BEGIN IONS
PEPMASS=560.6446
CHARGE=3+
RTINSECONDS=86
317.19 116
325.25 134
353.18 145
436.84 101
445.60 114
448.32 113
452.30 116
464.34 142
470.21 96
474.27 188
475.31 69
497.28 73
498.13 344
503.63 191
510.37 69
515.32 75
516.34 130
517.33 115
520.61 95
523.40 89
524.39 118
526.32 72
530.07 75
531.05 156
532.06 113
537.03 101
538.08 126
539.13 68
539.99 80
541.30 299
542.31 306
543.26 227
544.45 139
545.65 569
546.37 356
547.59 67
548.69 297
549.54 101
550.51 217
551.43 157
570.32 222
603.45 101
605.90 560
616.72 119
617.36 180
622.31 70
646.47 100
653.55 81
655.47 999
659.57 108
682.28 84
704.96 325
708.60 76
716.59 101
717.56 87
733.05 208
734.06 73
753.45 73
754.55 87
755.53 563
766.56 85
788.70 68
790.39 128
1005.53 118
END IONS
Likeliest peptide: GLTVVAVLHDINMAAR
P(correct): 99%
Molecular formula: C73H126N22O21S
Mass error: -4.1 ppm
Matched intensity: 41%
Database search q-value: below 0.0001
Order not fixed by the main ion series: G1-L2, V7-L8, I11-N12, A14-R16
Peaks accounted for:
317.19,y3
353.18,b4-18
448.32,y4
452.30,b5-18
464.34,y8^2
470.21,b5
503.63,b10^2
523.40,b6-18
541.30,b6
570.32,y10^2
605.90,y11^2
622.31,b7-18
655.47,y12^2
682.28,b13^2
704.96,y13^2
755.53,y14^2
790.39,y7
1005.53,b10

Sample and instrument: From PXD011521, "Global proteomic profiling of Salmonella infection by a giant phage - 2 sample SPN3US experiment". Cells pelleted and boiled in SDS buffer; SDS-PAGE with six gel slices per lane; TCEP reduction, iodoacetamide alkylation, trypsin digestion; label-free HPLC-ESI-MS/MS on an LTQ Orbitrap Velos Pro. The peptides result from digestion with trypsin. Data acquired on LTQ Orbitrap Velos. Fragment tolerance: 0.5 m/z.